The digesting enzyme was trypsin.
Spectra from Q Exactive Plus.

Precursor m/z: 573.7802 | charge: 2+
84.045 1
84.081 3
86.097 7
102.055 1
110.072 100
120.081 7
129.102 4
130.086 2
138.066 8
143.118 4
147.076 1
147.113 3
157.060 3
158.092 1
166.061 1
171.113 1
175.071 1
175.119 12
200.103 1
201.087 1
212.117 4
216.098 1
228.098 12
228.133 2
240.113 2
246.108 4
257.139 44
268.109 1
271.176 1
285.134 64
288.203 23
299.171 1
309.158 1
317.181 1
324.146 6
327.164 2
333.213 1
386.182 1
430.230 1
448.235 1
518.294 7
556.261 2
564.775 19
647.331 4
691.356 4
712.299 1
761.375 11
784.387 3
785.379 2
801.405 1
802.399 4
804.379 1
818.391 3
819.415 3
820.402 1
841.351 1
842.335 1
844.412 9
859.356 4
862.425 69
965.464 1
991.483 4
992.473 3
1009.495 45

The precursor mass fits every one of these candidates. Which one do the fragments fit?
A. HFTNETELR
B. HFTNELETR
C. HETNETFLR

A, peptide HFTNETELR.

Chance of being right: 99%
Ions assigned: 175.119: y1; 288.203: y2; 518.294: y4; 647.331: y5; 761.375: y6; 862.425: y7; 1009.495: y8; 285.134: b2; 386.182: b3; 859.356: b7; 158.092: y1-NH3; 271.176: y2-NH3; 844.412: y7-H2O; 991.483: y8-H2O; 992.473: y8-NH3; 712.299: b6-H2O; 841.351: b7-H2O; 842.335: b7-NH3; 257.139: a2; 564.775: precursor-H2O++; 216.098: int(TN); 84.045: E-H2O immonium; 86.097: L/I immonium; 102.055: E immonium; 110.072: H immonium; 120.081: F immonium